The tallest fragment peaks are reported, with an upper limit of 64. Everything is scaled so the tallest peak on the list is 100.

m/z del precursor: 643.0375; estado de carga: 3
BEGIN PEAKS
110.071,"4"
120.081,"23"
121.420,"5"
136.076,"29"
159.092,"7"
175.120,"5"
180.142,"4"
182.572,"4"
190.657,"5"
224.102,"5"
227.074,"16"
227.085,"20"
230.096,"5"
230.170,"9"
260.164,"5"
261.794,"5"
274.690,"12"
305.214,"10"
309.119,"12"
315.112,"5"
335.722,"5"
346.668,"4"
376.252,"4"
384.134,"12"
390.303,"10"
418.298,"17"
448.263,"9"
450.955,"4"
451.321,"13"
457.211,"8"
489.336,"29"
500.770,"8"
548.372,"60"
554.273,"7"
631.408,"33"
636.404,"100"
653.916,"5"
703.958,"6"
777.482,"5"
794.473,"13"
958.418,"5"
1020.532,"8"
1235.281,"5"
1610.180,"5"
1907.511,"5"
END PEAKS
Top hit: [TMTpro]-ALFPC[Carbamidomethyl]GSITGAPK[TMTpro] [near certain]
Mods: a TMTpro tag on the N-terminus, carbamidomethylation on C5 and a TMTpro tag on K13
Formula: C75[13C]14H145N17[15N]4O23S
Calculated mass: 1926.0894 Da
Precursor error: +0.7 ppm
Cleavages seen: 6 of 12
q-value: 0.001
Fragment matches: 451.321 = y1 +K[TMTpro] | 548.372 = y2 +P | 274.690 = y2^2 | 777.482 = y5 +TGA | 376.252 = b1 +[TMTpro]-A | 489.336 = b2 +L | 636.404 = b3 +F | 315.112 = int PC[Carbamidomethyl]G | 120.081 = F immonium | 305.214 = tag ion

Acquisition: Cleaved with trypsin. MS instrument: Orbitrap Exploris 480. Processing: isotope clusters collapsed and converted to charge 1; other peaks left as measured.